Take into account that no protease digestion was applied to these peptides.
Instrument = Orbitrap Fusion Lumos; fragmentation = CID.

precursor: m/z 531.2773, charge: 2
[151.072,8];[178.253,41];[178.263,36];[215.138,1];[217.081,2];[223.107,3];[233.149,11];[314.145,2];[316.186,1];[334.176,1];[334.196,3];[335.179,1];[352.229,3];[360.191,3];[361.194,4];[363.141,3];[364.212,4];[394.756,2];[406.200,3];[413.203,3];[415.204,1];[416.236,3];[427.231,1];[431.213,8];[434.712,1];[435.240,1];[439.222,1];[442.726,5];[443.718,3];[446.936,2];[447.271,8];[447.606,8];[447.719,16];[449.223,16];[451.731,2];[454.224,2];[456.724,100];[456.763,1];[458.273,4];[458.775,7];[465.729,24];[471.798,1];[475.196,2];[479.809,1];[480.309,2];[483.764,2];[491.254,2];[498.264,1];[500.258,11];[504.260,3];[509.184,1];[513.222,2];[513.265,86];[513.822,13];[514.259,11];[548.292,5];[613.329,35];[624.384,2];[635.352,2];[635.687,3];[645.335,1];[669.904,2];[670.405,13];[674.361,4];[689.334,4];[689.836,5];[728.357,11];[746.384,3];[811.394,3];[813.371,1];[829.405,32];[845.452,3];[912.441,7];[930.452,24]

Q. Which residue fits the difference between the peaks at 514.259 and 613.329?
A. Gap 99.070: valine (V), residue mass 99.068.

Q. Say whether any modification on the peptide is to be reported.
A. No reportable modification.

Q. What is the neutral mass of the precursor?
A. 1060.540 Da, where the mass equals 2 times (m/z − 1.00728).

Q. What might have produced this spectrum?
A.
#1 RDLEVDTTL: high, 99%

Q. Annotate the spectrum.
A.
m/z 233.15: y2
m/z 334.20: y3
m/z 449.22: y4
m/z 548.29: y5
m/z 514.26: b4
m/z 613.33: b5
m/z 728.36: b6
m/z 829.41: b7
m/z 415.20: b7²⁺
m/z 930.45: b8
m/z 465.73: b8²⁺
m/z 215.14: y2-H2O
m/z 316.19: y3-H2O
m/z 431.21: y4-H2O
m/z 811.39: b7-H2O
m/z 406.20: b7-H2O²⁺
m/z 912.44: b8-H2O
m/z 456.72: b8-H2O²⁺
m/z 217.08: internal-DT